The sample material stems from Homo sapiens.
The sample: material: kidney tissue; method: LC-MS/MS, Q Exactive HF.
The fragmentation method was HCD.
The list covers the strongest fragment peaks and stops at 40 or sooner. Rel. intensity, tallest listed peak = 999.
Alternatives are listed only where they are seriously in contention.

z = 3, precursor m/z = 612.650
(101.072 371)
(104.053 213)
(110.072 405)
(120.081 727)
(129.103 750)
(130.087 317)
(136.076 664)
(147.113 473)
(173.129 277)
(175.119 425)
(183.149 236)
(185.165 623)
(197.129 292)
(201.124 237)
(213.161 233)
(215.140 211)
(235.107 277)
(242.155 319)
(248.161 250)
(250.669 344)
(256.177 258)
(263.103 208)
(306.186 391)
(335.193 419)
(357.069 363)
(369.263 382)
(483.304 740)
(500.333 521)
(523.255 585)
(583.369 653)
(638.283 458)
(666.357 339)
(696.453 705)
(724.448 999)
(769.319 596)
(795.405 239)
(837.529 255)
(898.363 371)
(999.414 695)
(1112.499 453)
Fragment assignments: 724.448 -> b6, 129.103 -> y1-H2O, 483.304 -> b4, 696.453 -> a6, 999.414 -> y9, 185.165 -> int(VI-CO), 769.319 -> y7, 523.255 -> y5, 147.113 -> y1, 638.283 -> y6, 1112.499 -> y10, 335.193 -> y3, 306.186 -> b5++, 369.263 -> b3, 898.363 -> y8, 101.072 -> imm Q, 242.155 -> b4++, 130.087 -> y1-NH3, 197.129 -> int(LT-H2O), 256.177 -> b2, 837.529 -> b7, 248.161 -> y2, 213.161 -> int(VI), 104.053 -> imm M, 215.140 -> int(LT)
Peptide call: RVINQILTEMDGMSTK
Certainty: high
Elemental formula: C76H134N22O26S2
Calculated monoisotopic mass: 1834.9281 Da
Protein's organism: Homo sapiens
Observed mass: 1834.928 Da
Order not fixed by the main ion series: R1-V2, G12-M13